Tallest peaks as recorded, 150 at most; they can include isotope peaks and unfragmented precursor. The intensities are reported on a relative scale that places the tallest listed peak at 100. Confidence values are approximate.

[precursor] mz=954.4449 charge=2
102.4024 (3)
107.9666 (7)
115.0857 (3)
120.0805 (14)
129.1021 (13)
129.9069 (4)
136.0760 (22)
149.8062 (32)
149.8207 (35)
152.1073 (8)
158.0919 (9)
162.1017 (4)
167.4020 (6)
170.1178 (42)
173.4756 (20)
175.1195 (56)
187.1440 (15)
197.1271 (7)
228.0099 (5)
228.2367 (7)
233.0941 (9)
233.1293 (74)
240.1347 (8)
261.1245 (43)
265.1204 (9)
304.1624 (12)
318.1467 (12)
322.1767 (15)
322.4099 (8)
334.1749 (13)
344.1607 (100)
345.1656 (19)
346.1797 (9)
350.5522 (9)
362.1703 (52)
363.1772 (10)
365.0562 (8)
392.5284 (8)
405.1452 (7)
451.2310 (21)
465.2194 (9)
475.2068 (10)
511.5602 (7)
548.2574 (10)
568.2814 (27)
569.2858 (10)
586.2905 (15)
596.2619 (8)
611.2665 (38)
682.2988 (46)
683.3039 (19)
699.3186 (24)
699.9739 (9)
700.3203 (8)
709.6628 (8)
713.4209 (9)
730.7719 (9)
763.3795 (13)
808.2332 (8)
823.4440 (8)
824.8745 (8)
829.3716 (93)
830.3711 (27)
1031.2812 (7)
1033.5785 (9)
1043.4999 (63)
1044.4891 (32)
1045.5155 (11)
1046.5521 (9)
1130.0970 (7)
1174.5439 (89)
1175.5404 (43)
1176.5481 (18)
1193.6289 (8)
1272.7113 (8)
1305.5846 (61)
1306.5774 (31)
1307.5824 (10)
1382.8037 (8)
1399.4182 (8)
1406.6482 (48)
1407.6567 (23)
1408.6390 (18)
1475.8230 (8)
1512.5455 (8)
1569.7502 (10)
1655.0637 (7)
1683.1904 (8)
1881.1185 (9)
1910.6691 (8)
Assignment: QIPYTMMK[hydroxyisobutyryl]FAC[Carbamidomethyl]FER
Probability: 90%
Modifications: hydroxyisobutyrylation on K8 and carbamidomethylation on C11; Chemical formula: C86H130N20O23S3; Matched intensity: 51%; Backbone bonds with an ion: 9 of 13; Protein: Solute carrier family 25 member 3 (Slc25a3, Q8VEM8); Measured neutral mass: 1906.875 Da; Order not fixed by the main ion series: Q1-T5
Annotation:
120.0805,imm F
136.0760,imm Y
158.0919,y1-NH3
175.1195,y1
304.1624,y2
322.1767,b3-NH3
344.1607,internal-PYT-H2O
345.1656,internal-PYT-H2O isotope
362.1703,internal-PYT
363.1772,internal-PYT isotope
451.2310,y3
586.2905,b5-NH3
611.2665,y4
682.2988,y5
683.3039,y5 isotope
824.8745,y12-H2O²⁺
829.3716,y6
830.3711,y6 isotope
1043.4999,y7
1174.5439,y8
1175.5404,y8 isotope
1176.5481,y8 2nd isotope
1305.5846,y9
1306.5774,y9 isotope
1307.5824,y9 2nd isotope

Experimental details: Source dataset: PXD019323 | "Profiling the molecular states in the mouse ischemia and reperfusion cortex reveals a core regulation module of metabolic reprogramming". The sample comes from Mus musculus. Proteins were proteolysed with trypsin. MS/MS on Q Exactive Plus, fragmentation by HCD.